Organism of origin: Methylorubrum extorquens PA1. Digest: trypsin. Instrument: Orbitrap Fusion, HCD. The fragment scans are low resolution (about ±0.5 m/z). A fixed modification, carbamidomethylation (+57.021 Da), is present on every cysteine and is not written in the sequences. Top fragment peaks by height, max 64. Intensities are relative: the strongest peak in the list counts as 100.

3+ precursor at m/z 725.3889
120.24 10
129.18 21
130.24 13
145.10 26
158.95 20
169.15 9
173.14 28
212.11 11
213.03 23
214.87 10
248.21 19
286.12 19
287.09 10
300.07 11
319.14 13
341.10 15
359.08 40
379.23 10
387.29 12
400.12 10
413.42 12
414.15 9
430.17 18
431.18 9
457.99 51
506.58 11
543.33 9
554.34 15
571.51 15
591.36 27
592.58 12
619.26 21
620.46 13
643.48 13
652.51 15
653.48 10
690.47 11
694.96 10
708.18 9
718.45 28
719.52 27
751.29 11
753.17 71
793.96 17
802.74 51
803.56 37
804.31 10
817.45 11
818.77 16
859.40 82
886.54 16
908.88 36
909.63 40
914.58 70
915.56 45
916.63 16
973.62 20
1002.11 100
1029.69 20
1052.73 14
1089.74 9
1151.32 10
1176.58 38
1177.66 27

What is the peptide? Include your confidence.
ATGEVLVAEKFDPVVNWATK
Chance of being right: 0.99
Next best: nothing close

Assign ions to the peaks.
- y2, 248.21
- y3, 319.14
- y5, 619.26
- y6, 718.45
- y7, 817.45
- y8, 914.58
- y9, 1029.69
- y10, 1176.58
- y13++, 753.17
- y14++, 802.74
- y15++, 859.40
- y16++, 908.88
- b2, 173.14
- b4, 359.08
- b6, 571.51
- y1-H2O, 129.18
- b3-H2O, 212.11
- b4-H2O, 341.10
- a2, 145.10
- a6, 543.33
- y8++ or b5, 457.99
- Imm-F, 120.24
- Imm-W, 158.95
- y8 M+1, 915.56
- y10 M+1, 1177.66

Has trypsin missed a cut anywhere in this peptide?
Uncut after K10; total 1.

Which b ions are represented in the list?
b2, b4 and b6.

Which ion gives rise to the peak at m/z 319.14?
That peak, m/z 319.14, is y3: the last 3 residues (ATK), charge 1+.